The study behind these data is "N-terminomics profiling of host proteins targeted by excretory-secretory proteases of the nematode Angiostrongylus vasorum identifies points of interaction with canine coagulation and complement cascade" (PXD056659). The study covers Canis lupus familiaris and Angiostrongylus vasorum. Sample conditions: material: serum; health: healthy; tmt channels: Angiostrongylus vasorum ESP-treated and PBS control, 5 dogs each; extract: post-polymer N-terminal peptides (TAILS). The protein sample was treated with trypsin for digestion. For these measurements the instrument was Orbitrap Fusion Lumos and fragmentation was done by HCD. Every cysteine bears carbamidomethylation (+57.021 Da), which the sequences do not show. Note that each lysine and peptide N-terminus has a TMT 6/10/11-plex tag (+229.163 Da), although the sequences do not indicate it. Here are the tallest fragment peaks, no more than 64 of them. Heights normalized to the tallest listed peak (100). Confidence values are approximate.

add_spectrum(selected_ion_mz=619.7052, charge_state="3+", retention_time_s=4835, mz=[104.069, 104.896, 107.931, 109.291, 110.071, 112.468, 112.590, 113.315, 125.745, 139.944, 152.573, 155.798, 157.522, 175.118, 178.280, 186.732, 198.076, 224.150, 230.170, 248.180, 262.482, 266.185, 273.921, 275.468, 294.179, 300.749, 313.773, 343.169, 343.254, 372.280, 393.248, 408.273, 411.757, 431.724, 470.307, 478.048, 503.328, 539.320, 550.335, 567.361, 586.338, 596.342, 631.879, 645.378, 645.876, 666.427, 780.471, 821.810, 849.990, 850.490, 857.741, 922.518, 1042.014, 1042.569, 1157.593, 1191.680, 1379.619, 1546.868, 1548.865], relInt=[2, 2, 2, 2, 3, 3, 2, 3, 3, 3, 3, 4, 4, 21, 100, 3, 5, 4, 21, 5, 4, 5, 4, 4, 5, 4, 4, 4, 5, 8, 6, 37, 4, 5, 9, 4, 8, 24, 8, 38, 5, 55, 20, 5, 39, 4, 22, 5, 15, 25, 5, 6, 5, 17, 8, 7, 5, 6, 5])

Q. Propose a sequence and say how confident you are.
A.
  LKDFDNVPPVVR, probability 0.99

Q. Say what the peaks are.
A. b6²⁺ (596.342), b7²⁺ (645.876), y5 (567.361), b3²⁺ (408.273), b5²⁺ (539.320), y7 (780.471), y1 (175.118), tag ion (230.170), y9 (1042.569), y4 (470.307), y5-NH3 (550.335), y10 (1157.593), b6 (1191.680), internal VPPV (393.248), internal VPP (294.179), b1 (343.254), y6 (666.427)

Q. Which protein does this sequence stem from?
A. Complement C3 (C3, A0A8C0NYP3, Canis lupus), residues 1293 to 1304.